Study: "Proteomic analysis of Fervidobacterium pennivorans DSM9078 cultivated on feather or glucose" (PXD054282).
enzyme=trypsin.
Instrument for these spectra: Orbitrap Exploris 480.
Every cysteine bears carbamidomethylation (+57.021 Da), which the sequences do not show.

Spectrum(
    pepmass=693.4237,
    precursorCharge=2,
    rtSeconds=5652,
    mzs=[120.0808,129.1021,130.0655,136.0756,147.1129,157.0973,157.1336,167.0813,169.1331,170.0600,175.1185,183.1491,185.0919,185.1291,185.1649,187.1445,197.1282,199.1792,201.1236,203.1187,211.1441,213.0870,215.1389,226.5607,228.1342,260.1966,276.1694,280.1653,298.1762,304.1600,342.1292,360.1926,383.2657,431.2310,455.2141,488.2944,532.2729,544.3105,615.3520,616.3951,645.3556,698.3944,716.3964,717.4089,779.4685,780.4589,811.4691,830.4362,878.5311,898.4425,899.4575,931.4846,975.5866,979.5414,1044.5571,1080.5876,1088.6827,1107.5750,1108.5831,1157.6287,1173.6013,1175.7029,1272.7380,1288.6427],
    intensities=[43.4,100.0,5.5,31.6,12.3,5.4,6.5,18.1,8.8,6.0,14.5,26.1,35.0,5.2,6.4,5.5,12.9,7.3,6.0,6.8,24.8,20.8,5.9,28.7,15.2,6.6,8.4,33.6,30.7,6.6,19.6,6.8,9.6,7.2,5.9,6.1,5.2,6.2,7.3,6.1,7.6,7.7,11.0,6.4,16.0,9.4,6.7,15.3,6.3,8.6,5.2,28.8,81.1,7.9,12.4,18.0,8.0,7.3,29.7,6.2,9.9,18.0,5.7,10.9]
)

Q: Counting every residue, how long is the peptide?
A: The peptide is 13 residues long.

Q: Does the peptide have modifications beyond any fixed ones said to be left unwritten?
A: No, nothing to report.

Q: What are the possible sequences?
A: IPSLPVYALATLK
Conf.: 99%

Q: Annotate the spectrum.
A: {"129.1021": "y1-H2O+", "136.0756": "Y immonium", "147.1129": "y1+", "183.1491": "a2+", "211.1441": "b2+", "260.1966": "y2+", "280.1653": "b3-H2O+", "298.1762": "b3+", "360.1926": "int PVY", "431.2310": "int PVYA", "488.2944": "y9++", "544.3105": "int PVYAL", "615.3520": "int PVYALA", "616.3951": "y6+", "779.4685": "y7+", "878.5311": "y8+", "975.5866": "y9+", "1088.6827": "y10+", "1175.7029": "y11+", "1272.7380": "y12+"}